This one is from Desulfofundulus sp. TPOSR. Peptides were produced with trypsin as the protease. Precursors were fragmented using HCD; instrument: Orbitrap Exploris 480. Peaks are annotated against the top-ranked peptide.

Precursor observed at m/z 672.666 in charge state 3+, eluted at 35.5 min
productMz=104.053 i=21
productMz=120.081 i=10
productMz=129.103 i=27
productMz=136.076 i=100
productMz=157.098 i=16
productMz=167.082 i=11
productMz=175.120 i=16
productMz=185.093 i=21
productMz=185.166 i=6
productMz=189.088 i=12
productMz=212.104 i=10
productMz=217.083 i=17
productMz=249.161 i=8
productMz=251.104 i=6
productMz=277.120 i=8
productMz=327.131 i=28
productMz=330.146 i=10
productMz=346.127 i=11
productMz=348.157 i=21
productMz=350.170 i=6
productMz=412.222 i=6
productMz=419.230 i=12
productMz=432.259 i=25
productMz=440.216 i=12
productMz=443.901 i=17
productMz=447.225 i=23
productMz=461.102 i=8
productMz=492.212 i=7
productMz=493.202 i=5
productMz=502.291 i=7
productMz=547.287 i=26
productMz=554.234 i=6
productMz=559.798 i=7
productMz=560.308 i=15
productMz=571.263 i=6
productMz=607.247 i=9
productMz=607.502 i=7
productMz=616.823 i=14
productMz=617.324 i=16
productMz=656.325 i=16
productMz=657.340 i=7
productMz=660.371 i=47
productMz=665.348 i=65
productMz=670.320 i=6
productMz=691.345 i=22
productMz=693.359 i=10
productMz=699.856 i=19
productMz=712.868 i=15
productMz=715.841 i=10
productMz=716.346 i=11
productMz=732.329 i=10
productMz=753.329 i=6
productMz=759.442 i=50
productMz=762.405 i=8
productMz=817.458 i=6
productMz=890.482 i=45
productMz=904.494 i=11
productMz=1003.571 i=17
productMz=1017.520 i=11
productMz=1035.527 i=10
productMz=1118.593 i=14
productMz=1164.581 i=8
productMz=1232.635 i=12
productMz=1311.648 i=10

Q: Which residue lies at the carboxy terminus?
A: Arginine, i.e. R.

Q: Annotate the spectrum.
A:
imm(M) 104.05
imm(F) 120.08
y1 175.12
a2 189.09
b2 217.08
b3 346.13
b4 493.20
y11²⁺ 656.33
y12²⁺ 712.87
y13²⁺ 762.41
y7 817.46
y8 904.49
y9-H2O 1017.52
y9 1035.53
y10 1164.58
y11 1311.65

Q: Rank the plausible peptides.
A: SEEFVIFEMSGQEIKSR
Estimated confidence: 0.99

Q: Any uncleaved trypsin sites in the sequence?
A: 1 missed: after K15.

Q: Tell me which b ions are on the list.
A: b2, b3 and b4.

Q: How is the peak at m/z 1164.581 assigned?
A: Peak m/z 1164.581 -> y10: the last 10 residues (EMSGQEIKSR), charge 1+.

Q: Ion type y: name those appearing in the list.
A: y1, y7, y8, y9, y10, y11, y12 and y13.